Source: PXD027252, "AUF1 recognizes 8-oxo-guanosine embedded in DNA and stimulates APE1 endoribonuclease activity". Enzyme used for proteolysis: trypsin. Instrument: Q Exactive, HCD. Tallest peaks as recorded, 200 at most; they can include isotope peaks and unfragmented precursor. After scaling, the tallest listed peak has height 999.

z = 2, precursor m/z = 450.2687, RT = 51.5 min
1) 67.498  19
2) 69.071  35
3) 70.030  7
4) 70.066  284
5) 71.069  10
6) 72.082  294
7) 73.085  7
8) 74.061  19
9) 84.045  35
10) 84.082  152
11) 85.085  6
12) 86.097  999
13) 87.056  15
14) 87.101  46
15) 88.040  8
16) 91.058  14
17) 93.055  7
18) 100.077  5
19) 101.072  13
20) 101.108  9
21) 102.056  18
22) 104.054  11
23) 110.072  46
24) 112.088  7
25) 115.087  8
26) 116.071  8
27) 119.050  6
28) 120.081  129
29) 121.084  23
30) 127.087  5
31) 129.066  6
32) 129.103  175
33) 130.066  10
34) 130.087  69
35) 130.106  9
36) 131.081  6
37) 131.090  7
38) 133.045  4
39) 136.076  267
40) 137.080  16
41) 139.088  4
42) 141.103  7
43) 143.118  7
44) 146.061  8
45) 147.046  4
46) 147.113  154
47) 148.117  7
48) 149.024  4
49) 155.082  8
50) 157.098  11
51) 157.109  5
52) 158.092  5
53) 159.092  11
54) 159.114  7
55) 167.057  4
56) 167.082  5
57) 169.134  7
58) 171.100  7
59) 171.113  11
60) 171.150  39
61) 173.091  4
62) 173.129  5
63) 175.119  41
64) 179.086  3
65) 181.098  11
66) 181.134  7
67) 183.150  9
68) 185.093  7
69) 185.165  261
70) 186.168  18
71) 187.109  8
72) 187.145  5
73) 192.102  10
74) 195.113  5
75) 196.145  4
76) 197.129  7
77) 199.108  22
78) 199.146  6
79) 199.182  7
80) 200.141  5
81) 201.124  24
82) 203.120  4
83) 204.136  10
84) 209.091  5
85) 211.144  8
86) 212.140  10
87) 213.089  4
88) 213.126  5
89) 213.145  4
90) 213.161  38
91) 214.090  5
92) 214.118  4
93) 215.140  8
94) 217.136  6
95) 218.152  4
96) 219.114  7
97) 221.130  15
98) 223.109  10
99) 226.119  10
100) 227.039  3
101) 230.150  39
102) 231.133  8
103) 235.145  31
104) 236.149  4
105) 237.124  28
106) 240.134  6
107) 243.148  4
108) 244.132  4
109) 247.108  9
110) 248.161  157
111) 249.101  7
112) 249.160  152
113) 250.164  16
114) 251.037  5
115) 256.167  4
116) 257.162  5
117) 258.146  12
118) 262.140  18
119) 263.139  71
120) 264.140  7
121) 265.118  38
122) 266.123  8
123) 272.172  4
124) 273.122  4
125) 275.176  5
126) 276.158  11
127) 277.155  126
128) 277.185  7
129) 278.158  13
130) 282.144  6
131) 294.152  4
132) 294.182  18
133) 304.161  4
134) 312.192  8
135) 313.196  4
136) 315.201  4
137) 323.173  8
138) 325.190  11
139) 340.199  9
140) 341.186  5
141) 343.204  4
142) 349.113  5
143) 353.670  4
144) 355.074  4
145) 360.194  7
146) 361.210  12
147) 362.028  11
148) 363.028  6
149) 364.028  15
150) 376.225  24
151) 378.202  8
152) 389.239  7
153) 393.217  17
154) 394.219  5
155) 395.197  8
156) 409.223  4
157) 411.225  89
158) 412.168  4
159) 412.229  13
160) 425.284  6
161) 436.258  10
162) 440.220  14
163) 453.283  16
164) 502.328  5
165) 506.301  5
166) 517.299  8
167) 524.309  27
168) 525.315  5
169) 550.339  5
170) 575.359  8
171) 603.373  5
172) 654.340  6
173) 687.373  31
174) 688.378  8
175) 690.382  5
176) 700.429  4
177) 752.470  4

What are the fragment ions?
- 147.113: y1 +K
- 248.161: y2 +T
- 411.225: y3 +Y
- 524.309: y4 +L
- 687.373: y5 +Y
- 213.161: b2 +IV
- 376.225: b3 +Y
- 129.103: y1-H2O
- 130.087: y1-NH3
- 230.150: y2-H2O
- 231.133: y2-NH3
- 393.217: y3-H2O
- 506.301: y4-H2O
- 185.165: a2
- 235.145: internal VY-CO
- 237.124: internal YT-CO
- 247.108: internal YT-H2O
- 249.160: internal YL-CO
- 263.139: internal VY
- 265.118: internal YT
- 277.155: internal YL
- 360.194: internal LYT-H2O
- 378.202: internal LYT
- 440.220: internal YLY
- 72.082: imm V
- 74.061: imm T
- 84.082: imm K-NH3
- 86.097: imm L/I
- 101.108: imm K
- 136.076: imm Y
- 73.085: imm V M+1
- 85.085: imm K-NH3 M+1
- 87.101: imm L/I M+1
- 130.106: y1-H2O M+1
- 131.090: y1-NH3 M+1
- 137.080: imm Y M+1
- 148.117: y1 M+1
- 186.168: a2 M+1
- 236.149: internal VY-CO M+1
- 250.164: internal YL-CO M+1
- 264.140: internal VY M+1
- 266.123: internal YT M+1
- 278.158: internal YL M+1
- 394.219: y3-H2O M+1
- 412.229: y3 M+1
- 525.315: y4 M+1
- 688.378: y5 M+1

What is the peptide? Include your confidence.
IVYLYTK
Confidence: almost certain, 98%

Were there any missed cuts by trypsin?
Missed cleavages: none.

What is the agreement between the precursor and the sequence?
The expected m/z is 450.2655, making the error +7.2 ppm.

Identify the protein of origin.
Large ribosomal subunit protein eL34 (RPL34, P49207), residues 30 to 36.